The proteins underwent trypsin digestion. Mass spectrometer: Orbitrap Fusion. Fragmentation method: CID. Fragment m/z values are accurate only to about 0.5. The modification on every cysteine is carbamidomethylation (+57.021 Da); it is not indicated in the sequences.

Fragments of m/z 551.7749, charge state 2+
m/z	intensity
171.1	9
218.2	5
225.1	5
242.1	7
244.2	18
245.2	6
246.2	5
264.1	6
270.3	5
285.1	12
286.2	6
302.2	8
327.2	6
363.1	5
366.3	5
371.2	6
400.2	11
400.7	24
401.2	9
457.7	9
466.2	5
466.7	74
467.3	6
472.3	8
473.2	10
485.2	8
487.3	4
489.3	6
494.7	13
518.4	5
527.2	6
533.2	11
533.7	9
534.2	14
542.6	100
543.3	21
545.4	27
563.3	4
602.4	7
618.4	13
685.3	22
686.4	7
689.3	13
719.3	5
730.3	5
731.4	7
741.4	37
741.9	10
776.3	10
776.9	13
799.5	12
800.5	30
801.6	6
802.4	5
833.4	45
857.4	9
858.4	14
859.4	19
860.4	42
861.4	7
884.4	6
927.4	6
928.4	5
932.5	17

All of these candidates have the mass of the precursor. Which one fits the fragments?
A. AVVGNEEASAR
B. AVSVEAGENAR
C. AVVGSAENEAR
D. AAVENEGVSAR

Option C.

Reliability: 99%
What each peak is: b2 171.1; a3 242.1; y2 246.2; b3 270.3; b4 327.2; y9^2 466.7; b6-H2O 467.3; y4-NH3 472.3; b6 485.2; y4 489.3; precursor-H2O^2 542.6; y5 618.4; y6 689.3; y7 776.3; y8 833.4; b9 857.4; y9 932.5